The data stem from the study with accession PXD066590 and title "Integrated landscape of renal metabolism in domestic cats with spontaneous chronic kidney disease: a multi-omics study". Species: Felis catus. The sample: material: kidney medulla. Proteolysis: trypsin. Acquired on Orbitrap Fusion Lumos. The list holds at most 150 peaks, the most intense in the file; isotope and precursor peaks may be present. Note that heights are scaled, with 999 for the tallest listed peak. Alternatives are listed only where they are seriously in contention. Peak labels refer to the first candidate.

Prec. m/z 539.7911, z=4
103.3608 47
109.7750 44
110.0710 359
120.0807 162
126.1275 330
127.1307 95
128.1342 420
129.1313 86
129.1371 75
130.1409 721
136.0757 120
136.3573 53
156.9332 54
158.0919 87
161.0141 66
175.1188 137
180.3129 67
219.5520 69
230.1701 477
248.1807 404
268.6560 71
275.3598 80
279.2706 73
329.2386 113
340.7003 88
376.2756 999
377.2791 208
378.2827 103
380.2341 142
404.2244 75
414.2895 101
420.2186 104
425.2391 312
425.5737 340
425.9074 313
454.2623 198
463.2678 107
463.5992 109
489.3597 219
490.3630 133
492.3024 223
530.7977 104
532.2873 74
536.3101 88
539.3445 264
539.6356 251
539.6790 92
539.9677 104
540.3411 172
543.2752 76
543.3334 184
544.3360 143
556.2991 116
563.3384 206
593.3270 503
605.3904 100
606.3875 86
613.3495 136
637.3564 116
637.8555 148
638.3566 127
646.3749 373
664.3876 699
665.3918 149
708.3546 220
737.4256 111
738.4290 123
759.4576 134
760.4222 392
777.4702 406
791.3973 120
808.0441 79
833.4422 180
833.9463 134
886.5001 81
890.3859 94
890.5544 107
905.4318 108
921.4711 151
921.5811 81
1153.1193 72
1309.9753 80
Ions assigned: y1 376.2756, y2 536.3101, y2 2+ 268.6560, y3 593.3270, y4 708.3546, b1 329.2386, b2 492.3024, b3 563.3384, b4 664.3876, b5 777.4702, b6 890.5544, y5-H2O 791.3973, y6-H2O 905.4318, b4-H2O 646.3749, b5-H2O 759.4576, imm. Y 136.0757, whole tag 230.1701, reporter 126.1275, reporter 127.1307, reporter 128.1342, reporter 129.1313, reporter 129.1371, reporter 130.1409, y1 M+1 377.2791, y1 M+2 378.2827, b4 M+1 665.3918
Best match: (+229.16)-VYATILNAGTNTDGC(+57.02)K(+229.16)
Assignment confidence: 0.99
Mods: a TMT 6/10/11-plex tag on the N-terminus, carbamidomethylation on C15 and a TMT 6/10/11-plex tag on K16
Formula: C87[13C]8H156N22[15N]2O30S
Calculated monoisotopic mass: 2155.1349 Da
Bond coverage: 10 of 15
Protein match: Fatty acid synthase (FASN, A0ABI7YDG3)